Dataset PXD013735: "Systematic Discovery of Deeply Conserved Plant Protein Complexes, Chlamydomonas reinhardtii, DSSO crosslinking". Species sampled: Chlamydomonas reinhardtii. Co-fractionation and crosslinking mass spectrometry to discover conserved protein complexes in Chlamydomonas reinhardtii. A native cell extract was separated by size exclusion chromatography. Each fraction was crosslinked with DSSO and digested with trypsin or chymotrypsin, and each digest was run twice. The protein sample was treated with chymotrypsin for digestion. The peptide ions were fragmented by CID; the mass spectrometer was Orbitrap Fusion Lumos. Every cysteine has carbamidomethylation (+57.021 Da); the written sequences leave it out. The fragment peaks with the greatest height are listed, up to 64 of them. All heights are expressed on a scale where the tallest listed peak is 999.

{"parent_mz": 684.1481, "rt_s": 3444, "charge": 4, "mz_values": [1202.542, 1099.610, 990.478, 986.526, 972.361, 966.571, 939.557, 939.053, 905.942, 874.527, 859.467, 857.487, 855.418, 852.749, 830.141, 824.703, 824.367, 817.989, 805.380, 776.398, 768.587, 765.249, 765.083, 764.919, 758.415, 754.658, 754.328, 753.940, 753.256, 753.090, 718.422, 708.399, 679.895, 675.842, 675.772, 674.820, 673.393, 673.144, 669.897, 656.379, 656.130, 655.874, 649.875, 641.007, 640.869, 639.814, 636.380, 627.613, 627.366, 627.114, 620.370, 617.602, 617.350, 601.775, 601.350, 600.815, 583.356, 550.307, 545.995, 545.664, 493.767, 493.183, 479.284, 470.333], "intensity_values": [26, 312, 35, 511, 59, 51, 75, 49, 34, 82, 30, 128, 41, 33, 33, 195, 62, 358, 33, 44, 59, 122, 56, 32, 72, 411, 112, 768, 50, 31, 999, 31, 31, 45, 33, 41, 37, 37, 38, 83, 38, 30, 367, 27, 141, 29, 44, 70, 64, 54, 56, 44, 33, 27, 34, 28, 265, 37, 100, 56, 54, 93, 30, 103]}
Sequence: TNVRSSLVEIKAPGIIARQSVREPL (strong, 90%)
Elemental formula: C119H209N37O36; Theoretical neutral mass: 2732.5661 Da; Cleavages seen: 7 of 24; Protein match: ATP synthase subunit alpha (atpA, Q96550); Location: 185-209; Taxon: Chlamydomonas reinhardtii; Precursor neutral mass: 2732.563 Da
Fragment assignments: y12^2 = 669.897, y13^2 = 718.422, y13^3 = 479.284, y14^2 = 753.940, y15^2 = 817.989, y15^3 = 545.664, y16^2 = 874.527, y16^3 = 583.356, y17^2 = 939.053, b7 = 758.415, b8 = 857.487, b9 = 986.526, b9^2 = 493.767, b10 = 1099.610, b10^2 = 550.307, b12^2 = 649.875, b12-H2O^2 = 640.869, precursor-NH3^4 = 679.895, y15^3 isotope = 545.995, y17^2 isotope = 939.557